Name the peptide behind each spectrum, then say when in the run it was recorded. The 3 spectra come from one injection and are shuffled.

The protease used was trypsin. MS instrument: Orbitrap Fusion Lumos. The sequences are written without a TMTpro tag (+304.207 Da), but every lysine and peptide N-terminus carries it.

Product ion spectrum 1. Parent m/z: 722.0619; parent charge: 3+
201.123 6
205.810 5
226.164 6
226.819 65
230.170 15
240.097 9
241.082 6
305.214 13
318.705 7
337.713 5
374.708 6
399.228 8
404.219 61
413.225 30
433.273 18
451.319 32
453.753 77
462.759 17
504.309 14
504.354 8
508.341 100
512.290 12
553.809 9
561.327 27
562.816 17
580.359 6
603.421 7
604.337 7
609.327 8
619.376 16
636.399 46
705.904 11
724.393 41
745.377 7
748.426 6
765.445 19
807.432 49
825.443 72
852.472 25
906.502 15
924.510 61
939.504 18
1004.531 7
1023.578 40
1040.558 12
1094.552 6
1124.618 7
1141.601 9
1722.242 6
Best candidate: QAGYTVVTTSSEQGK, firm, 99%
Ion assignments: y1 = 451.319, y1 2+ = 226.164, y2 = 508.341, y3 = 636.399, y3 2+ = 318.705, y4 = 765.445, y5 = 852.472, y6 = 939.504, y7 = 1040.558, y8 = 1141.601, b1 = 433.273, b2 = 504.309, b3 = 561.327, b4 = 724.393, b5 = 825.443, b6 = 924.510, b7 = 1023.578, b8 = 1124.618, y3-NH3 = 619.376, y4-NH3 2+ = 374.708, b5-H2O = 807.432, b6-H2O = 906.502, internal TV = 201.123, tag ion = 305.214
Elution time: 50.4 minutes

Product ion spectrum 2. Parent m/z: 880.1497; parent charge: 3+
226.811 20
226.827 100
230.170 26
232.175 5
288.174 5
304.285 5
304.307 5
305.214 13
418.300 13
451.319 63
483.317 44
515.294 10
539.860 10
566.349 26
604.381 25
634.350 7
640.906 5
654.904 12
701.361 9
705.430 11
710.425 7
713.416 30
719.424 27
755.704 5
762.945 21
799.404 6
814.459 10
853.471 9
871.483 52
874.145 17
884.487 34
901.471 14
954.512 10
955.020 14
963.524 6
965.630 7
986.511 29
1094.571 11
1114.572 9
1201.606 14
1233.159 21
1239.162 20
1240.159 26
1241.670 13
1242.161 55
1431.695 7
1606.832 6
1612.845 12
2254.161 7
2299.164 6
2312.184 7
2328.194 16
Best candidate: LKDLETQ(deam)SQDGTFDK, firm, 99%
Ion assignments: y1 = 451.319, y2 = 566.349, y3 = 713.416, y4 = 814.459, y5 = 871.483, y6 = 986.511, y7 = 1114.572, y8 = 1201.606, y10 = 1431.695, b1 = 418.300, b3 = 965.630, b3 2+ = 483.317, b4 2+ = 539.860, b5 2+ = 604.381, b6 2+ = 654.904, b7 2+ = 719.424, b8 2+ = 762.945, b10 2+ = 884.487, b12 2+ = 963.524, b14 2+ = 1094.571, y5-H2O = 853.471, b7-H2O 2+ = 710.425, b12-H2O 2+ = 954.512, b12-NH3 2+ = 955.020, precursor-H2O 3+ = 874.145, tag ion = 305.214
Elution time: 66.2 minutes

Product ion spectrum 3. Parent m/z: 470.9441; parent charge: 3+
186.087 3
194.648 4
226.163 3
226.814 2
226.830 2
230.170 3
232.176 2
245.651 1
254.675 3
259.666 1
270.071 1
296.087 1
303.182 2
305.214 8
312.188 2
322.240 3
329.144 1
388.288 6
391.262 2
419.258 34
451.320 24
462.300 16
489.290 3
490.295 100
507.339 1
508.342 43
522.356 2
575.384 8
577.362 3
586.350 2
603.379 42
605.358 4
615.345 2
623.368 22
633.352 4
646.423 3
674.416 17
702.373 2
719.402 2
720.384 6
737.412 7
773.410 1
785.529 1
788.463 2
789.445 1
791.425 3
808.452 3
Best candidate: NALANN(deam)GK, firm, 99%
Ion assignments: y1 = 451.320, y1 2+ = 226.163, y2 = 508.342, y2 2+ = 254.675, y3 = 623.368, y3 2+ = 312.188, y4 = 737.412, y5 = 808.452, b1 = 419.258, b2 = 490.295, b3 = 603.379, b4 = 674.416, b5 = 788.463, y3-H2O = 605.358, y4-H2O = 719.402, y4-NH3 = 720.384, y5-NH3 = 791.425, b3-NH3 = 586.350, a1 = 391.262, a2 = 462.300, a3 = 575.384, a4 = 646.423, internal AN = 186.087, tag ion = 305.214
Elution time: 41.4 minutes